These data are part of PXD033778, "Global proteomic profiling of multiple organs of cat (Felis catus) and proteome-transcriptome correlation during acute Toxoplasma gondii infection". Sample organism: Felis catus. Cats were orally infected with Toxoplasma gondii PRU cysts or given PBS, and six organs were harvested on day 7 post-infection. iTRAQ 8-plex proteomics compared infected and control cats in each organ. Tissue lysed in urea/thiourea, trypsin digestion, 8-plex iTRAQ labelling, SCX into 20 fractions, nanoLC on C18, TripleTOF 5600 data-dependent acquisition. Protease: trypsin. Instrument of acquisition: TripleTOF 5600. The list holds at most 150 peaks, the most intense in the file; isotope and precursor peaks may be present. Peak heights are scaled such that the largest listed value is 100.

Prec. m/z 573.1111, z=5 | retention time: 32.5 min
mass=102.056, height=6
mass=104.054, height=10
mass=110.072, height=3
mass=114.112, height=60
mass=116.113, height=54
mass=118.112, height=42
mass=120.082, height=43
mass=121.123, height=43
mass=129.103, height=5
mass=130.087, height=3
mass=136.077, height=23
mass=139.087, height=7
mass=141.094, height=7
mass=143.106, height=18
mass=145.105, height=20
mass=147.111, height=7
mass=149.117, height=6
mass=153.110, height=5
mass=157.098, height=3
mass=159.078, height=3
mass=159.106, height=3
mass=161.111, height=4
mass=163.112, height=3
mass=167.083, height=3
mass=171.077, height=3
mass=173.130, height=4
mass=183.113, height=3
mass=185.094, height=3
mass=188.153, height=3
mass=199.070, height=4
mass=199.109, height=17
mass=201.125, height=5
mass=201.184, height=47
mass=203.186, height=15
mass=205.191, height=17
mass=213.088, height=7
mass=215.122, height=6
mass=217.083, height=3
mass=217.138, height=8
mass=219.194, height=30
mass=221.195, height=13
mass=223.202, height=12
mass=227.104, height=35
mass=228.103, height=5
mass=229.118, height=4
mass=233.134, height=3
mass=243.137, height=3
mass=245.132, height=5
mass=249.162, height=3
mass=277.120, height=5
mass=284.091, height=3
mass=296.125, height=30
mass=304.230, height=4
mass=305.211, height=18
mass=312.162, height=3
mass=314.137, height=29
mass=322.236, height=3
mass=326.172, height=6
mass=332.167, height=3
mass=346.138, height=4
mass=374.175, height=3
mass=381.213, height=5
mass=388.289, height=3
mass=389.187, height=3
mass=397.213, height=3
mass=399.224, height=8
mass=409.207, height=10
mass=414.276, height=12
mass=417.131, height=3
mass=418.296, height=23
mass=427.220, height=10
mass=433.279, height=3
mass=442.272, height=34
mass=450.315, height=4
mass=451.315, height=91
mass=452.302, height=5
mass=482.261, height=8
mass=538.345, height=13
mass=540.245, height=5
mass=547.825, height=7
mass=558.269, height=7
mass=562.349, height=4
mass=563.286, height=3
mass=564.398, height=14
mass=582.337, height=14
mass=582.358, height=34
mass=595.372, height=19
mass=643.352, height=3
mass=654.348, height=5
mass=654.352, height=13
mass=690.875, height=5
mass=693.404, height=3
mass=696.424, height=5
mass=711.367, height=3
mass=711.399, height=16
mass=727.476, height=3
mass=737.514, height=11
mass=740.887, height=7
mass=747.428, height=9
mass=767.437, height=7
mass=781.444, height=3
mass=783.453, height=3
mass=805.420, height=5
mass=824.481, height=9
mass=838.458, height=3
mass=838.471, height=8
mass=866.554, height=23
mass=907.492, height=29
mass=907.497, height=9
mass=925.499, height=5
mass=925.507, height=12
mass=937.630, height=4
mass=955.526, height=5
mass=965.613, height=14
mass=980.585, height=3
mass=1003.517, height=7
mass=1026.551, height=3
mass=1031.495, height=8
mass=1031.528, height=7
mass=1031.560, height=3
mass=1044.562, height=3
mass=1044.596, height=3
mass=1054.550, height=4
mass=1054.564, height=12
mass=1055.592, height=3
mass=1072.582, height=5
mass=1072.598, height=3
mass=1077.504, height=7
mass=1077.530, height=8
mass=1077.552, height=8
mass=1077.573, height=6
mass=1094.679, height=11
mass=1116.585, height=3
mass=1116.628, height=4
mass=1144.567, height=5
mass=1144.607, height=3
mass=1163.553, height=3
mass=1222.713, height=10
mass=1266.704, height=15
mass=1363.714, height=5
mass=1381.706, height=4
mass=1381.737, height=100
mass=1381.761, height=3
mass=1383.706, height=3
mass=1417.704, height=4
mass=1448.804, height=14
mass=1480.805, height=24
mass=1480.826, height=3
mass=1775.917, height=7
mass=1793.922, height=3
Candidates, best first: {"[iTRAQ8plex]-K[iTRAQ8plex]EVEGDDVPESIMLEMK[iTRAQ8plex]": 0.99}
Molecular formula: C103[13C]21H209N28[15N]3O40S2; Calculated monoisotopic mass: 2860.5330 Da; Error: -4.8 ppm; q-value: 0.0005; Order not shown by the fragments: G5-D6, P9-S11
Identified fragments:
* 451.32 = y1 +K[iTRAQ8plex]
* 582.36 = y2 +M
* 711.40 = y3 +E
* 824.48 = y4 +L
* 955.53 = y5 +M
* 737.51 = b1 +[iTRAQ8plex]-K[iTRAQ8plex]
* 866.55 = b2 +E
* 965.61 = b3 +V
* 1094.68 = b4 +E
* 547.83 = b4^2
* 1266.70 = b6 +GD
* 1381.74 = b7 +D
* 1480.81 = b8 +V
* 1793.92 = b11 +PES
* 1363.71 = b7-H2O
* 1775.92 = b11-H2O
* 937.63 = a3
* 326.17 = internal VPE
* 374.18 = internal MLE
* 427.22 = internal PESI
* 104.05 = Imm-M
* 305.21 = whole tag
* 114.11 = reporter
* 116.11 = reporter
* 118.11 = reporter
* 121.12 = reporter